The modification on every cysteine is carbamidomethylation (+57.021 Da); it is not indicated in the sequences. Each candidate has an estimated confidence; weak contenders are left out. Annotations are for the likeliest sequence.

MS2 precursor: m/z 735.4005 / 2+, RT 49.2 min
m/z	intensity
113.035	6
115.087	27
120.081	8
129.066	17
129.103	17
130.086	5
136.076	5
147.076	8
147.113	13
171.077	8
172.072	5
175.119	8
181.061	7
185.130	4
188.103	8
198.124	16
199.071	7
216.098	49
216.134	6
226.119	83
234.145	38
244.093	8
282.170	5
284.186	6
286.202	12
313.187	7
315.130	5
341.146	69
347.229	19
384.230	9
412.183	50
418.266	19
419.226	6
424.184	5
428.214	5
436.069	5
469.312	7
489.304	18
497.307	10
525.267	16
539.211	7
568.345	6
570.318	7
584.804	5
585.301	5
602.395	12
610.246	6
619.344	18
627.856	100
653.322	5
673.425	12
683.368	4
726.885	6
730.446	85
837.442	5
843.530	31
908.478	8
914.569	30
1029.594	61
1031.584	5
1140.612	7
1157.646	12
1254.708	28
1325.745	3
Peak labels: y13++ = 627.856; y8 = 730.446; internal PQ = 226.119; internal PQD = 341.146; y11 = 1029.594; internal PQDA = 412.183; b2 = 216.098; y2 = 234.145; y9 = 843.530; y10 = 914.569; y13 = 1254.708; y3 = 347.229; y4 = 418.266; y13-NH3++ = 619.344; y5 = 489.304; internal GA = 129.066; y1-H2O = 129.103; internal PQDAI = 525.267; internal PQ-CO = 198.124; y1 = 147.113; y7 = 673.425; y12 = 1157.646; internal QD = 244.093; a2 = 188.103; b5-NH3 = 539.211; b2-NH3 = 199.071; internal AIGA = 313.187; b6-NH3 = 610.246; y2-H2O = 216.134; precursor-NH3++ = 726.885; internal QDA = 315.130; b4-NH3 = 424.184; internal QDAI = 428.214; y1-NH3 = 130.086; internal AI = 185.130
Top candidate: TNPQDAIGALAALSK
Confidence: near certain, 99%
Cleavages seen: 12 of 14
Protein match: Lactonizing lipase (MXAN_5522, Q1D108)
Observed mass: 1468.786 Da
Residues whose order the peaks leave open: T1-N2, A9-L10

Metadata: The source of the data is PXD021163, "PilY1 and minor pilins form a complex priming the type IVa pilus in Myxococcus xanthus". Organism: Myxococcus xanthus DK 1622. Conditions of this sample: strain: DK1622 derivative. The digestion used trypsin. MS instrument: Q Exactive.